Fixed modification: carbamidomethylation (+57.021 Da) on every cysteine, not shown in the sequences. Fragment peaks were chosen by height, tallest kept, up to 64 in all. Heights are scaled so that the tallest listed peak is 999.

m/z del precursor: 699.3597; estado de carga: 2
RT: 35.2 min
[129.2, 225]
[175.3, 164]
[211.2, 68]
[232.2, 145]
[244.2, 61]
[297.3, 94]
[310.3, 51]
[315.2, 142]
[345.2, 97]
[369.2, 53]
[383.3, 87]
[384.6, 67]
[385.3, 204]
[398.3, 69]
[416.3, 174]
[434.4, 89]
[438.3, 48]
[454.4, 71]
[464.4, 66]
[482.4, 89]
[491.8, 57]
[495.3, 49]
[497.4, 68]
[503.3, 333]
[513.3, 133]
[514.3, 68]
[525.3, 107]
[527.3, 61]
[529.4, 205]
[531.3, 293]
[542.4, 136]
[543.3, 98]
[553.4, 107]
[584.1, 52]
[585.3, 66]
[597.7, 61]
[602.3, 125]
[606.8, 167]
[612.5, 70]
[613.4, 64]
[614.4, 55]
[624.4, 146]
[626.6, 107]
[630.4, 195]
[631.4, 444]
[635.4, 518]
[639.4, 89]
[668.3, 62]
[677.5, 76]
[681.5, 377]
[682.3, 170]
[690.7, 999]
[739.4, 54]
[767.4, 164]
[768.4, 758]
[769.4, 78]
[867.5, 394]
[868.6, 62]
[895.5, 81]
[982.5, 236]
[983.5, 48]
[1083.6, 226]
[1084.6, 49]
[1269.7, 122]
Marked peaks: 690.7 -> precursor-H2O²⁺, 768.4 -> y7, 635.4 -> y12²⁺, 631.4 -> y6, 867.5 -> y8, 503.3 -> y5, 531.3 -> b5, 982.5 -> b9 or y9, 1083.6 -> y10, 630.4 -> b6, 416.3 -> y4 or b4, 606.8 -> y11²⁺, 175.3 -> y1, 767.4 -> b7, 232.2 -> y2, 315.2 -> b3, 542.4 -> y10²⁺, 513.3 -> b5-H2O, 602.3 -> a6, 1269.7 -> y12, 626.6 -> y12-H2O²⁺, 345.2 -> y3, 297.3 -> b3-H2O, 434.4 -> y8²⁺, 895.5 -> b8, 769.4 -> y7 iso1, 868.6 -> y8 iso1, 527.3 -> b10²⁺, 739.4 -> a7, 1084.6 -> y10 iso1
Peptide call: KGETDVHQSALGR - 99%
Modified residues: none
Elemental formula: C57H96N20O21
Calculated monoisotopic mass: 1396.7059 Da
Precursor mass error: -0.7 ppm
Backbone bonds with an ion: 10 of 12
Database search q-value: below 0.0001
Order not shown by the fragments: T4-D5, S9-A10

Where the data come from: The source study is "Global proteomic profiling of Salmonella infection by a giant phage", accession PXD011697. The sample: organism: Salmonella enterica serovar Typhimurium; material: cells; medium: M9CA medium with glucose. Peptides were generated by digestion with trypsin. Recorded on Orbitrap Fusion Lumos. Low-resolution MS/MS; allow 0.5 m/z on fragment masses.